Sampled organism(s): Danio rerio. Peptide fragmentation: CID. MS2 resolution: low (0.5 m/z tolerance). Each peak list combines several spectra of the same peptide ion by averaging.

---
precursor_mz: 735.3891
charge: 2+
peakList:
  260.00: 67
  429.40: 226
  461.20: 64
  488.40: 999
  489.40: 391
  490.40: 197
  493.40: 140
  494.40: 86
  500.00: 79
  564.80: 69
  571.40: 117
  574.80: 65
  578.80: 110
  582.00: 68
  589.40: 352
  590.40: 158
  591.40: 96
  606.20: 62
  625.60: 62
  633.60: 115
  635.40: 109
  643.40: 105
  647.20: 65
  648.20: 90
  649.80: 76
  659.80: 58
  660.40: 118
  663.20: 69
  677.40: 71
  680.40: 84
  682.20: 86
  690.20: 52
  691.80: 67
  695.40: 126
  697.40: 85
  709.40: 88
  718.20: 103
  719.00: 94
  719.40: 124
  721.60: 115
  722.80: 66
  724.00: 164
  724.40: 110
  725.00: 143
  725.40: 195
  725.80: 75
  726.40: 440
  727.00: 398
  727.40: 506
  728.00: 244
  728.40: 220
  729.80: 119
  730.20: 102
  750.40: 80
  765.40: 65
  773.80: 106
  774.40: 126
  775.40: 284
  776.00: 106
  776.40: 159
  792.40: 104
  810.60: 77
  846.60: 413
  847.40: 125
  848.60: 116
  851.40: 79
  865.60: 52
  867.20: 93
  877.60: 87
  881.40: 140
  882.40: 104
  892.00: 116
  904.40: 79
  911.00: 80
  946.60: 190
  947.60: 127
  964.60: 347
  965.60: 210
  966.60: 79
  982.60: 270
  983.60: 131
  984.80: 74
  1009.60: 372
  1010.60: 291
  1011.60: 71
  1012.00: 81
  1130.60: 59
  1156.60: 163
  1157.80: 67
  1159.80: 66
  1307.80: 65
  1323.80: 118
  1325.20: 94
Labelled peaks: 488.40 (y4) | 589.40 (y5) | 660.40 (y6) | 775.40 (y7) | 846.60 (y8) | 1009.60 (y9) | 1156.60 (y10) | 635.40 (y11++) | 695.40 (b6) | 810.60 (b7) | 881.40 (b8) | 982.60 (b9) | 1323.80 (b12) | 571.40 (y5-H2O) | 643.40 (y6-NH3) | 677.40 (b6-H2O) | 792.40 (b7-H2O) | 964.60 (b9-H2O) | 726.40 (parent-H2O++) | 489.40 (y4 M+1) | 590.40 (y5 M+1) | 847.40 (y8 M+1) | 965.60 (b9-H2O M+1) | 983.60 (b9 M+1) | 1010.60 (y9 M+1)
Top candidate: ISLFYADATPMLK
Assignment confidence: 0.99
Formula: C69H108N14O19S | Explained intensity: 44% | Bonds covered: 9 of 12